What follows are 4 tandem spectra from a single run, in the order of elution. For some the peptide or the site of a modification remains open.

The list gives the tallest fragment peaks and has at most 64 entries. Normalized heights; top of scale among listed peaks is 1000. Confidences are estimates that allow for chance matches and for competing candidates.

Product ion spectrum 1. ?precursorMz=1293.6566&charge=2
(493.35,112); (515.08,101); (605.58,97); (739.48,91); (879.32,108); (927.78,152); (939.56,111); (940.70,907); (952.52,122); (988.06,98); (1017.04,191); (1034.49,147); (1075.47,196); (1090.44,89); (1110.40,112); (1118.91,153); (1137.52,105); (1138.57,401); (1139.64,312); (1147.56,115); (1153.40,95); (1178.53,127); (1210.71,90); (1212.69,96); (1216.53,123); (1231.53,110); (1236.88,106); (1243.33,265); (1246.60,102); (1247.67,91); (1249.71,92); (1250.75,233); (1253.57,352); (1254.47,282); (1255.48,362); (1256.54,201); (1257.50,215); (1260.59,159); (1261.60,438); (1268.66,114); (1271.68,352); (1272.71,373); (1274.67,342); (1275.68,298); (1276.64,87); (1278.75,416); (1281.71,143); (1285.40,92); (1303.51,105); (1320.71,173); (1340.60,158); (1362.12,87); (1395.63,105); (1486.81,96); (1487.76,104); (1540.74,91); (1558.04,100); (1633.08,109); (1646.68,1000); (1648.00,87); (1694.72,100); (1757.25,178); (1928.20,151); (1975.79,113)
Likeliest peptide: no reliable match

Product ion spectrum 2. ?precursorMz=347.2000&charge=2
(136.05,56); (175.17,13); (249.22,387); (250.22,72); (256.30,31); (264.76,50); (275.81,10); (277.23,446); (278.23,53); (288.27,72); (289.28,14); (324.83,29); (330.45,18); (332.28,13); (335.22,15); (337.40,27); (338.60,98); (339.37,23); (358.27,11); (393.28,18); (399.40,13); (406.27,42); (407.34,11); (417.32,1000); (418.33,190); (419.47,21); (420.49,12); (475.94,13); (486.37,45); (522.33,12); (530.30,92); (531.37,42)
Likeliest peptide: not identified

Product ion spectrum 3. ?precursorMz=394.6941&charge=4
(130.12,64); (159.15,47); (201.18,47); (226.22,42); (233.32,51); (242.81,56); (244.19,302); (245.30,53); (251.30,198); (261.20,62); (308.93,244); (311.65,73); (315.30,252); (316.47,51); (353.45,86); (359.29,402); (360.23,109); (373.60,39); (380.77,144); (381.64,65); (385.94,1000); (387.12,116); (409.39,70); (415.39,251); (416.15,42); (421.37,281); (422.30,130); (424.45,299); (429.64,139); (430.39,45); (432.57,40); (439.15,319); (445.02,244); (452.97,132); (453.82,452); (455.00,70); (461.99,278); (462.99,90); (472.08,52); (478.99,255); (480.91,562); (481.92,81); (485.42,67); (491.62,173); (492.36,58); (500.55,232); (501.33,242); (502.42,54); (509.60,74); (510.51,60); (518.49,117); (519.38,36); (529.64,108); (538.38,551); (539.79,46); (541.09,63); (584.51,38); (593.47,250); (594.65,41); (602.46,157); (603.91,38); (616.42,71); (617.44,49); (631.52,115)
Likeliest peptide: AAGDGEDWRKDSLR (60%)
Assigned peaks:
- 480.91: y7 2+
- 538.38: y8 2+
- 359.29: y8 3+
- 631.52: y10 2+
- 421.37: y10 3+
- 501.33: b6
- 308.93: b7 2+
- 159.15: imm(W)
- 502.42: b6 M+1

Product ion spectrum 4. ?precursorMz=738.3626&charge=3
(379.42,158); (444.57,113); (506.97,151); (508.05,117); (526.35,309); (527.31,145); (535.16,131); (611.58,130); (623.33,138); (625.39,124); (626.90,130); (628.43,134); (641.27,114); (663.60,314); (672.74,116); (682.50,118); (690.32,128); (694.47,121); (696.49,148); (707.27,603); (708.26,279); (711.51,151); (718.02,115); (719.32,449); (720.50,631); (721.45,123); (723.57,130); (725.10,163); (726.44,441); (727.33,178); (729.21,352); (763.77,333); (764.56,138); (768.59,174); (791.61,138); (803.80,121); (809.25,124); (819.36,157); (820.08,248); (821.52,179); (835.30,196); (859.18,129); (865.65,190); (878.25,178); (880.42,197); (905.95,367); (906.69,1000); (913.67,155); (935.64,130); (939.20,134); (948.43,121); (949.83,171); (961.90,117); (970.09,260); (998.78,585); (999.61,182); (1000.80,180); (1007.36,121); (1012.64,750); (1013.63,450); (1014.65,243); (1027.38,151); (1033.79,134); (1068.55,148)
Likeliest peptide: C(+57.02)GGQGDLLSGSLGVMVHWALR (70%)
Assigned peaks:
- 682.50: y5
- 1068.55: y9
- 663.60: y12 2+
- 707.27: y13 2+
- 763.77: y14 2+
- 820.08: y15 2+
- 905.95: y17 2+
- 970.09: y18 2+
- 998.78: y19 2+
- 1027.38: y20 2+

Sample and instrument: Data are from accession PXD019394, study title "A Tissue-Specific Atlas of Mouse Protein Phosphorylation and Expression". Species: Mus musculus. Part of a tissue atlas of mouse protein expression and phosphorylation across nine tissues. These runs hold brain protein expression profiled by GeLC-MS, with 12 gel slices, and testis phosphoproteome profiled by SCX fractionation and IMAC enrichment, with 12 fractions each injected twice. Sample details: run type: fraction series; material: brain; extract: whole proteome, in-gel tryptic digest; fraction: 9. The peptides result from digestion with trypsin. Peptides were fragmented with CID and the spectra were recorded on LTQ Orbitrap. Fragments were measured at unit resolution, so match them within 0.5 m/z.